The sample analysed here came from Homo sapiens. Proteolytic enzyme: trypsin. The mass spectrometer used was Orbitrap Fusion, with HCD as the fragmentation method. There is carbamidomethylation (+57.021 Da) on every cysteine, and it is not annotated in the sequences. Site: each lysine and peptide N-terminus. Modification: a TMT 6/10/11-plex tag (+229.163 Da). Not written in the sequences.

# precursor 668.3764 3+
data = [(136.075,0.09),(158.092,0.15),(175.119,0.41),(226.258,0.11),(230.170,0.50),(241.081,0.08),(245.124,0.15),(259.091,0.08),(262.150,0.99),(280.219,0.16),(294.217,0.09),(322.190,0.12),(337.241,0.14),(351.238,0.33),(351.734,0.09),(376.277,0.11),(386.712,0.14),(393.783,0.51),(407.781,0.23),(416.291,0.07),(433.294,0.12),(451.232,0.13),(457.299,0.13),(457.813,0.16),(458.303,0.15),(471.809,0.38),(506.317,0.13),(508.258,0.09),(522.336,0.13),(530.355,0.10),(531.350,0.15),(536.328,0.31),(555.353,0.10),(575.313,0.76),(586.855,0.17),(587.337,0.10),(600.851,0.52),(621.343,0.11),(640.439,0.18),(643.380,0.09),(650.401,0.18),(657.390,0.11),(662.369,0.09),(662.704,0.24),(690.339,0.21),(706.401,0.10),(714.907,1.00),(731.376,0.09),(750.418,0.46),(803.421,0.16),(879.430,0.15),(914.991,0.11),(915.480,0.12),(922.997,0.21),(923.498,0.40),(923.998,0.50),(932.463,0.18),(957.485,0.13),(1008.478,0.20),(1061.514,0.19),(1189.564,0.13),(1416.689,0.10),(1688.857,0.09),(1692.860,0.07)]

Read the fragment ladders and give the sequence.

The neutral mass is 2002.107 Da for the 3+ precursor at m/z 668.3764.

y series from the C-terminal end, starting value H2O + H+ (19.018):
y1 175.119: +156.101 = R
y2 262.150: +87.031 = S
y 575.313: +313.163 = an unread stretch
y 690.339: +115.026 = D
y 803.421: +113.082 = L/I
y 932.463: +129.042 = E
y 1061.514: +129.051 = E
y 1189.564: +128.050 = Q
y 1416.689: +227.125 = maybe A + R, or L/I + N, or Q + V; order not shown
Taking the last y ion from MH+ leaves 586.43 = K(+229.16) with the terminal +229.16

Partial sequence: K{227.125}QEELD{313.163}SR. L = Leu or Ile.

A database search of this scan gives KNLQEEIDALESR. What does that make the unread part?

- NL: calculated 227.127, observed 227.125
- ALE: calculated 313.164, observed 313.163
Total: 2002.110 Da calculated, 2002.107 Da from the precursor.

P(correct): 0.99
Interpreted peaks:
mz,ion
158.092,y1-NH3
175.119,y1
230.170,tag ion
241.081,internal-EE-H2O
245.124,y2-NH3
259.091,internal-EE
262.150,y2
294.217,b1++
351.238,b2++
407.781,b3++
471.809,b4++
536.328,b5++
575.313,y5
600.851,b6++
657.390,b7++
662.369,prec-H2O+++
662.704,prec-NH3+++
690.339,y6
714.907,b8++
750.418,b9++
803.421,y7
932.463,y8
1061.514,y9
1189.564,y10
1416.689,y12